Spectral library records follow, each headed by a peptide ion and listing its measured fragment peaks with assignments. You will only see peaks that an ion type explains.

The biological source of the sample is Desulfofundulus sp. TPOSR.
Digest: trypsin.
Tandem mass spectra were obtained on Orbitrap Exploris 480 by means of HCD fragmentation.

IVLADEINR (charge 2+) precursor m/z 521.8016
102.056:1 [immonium E];
157.134:5 [internal LA-CO];
175.120:3 [y1];
185.130:4 [internal LA];
185.166:57 [a2];
213.161:35 [b2];
272.136:1 [y2-NH3];
284.197:1 [internal VLA];
289.165:2 [y2];
300.157:2 [internal LAD];
326.244:4 [b3];
402.249:5 [y3];
415.725:1 [y7++];
429.200:2 [internal LADE];
531.291:14 [y4];
646.318:25 [y5];
717.356:44 [y6];
812.434:1 [y7-H2O];
813.411:2 [y7-NH3];
830.440:100 [y7];
929.511:13 [y8]
ID confidence: 99%

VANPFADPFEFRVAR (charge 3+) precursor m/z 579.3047
120.082:13 [immonium F];
143.119:9 [a2];
171.114:15 [b2];
175.120:10 [y1];
285.157:6 [b3];
324.705:6 [y5++];
484.587:13 [y12+++];
484.919:22 [y12+++ M+1];
511.285:100 [y8++];
568.800:8 [y9++];
604.316:22 [y10++];
677.853:22 [y11++];
726.378:54 [y12++];
726.882:57 [y12++ M+1];
783.402:13 [y13++];
818.919:8 [y14++]
ID confidence: 99%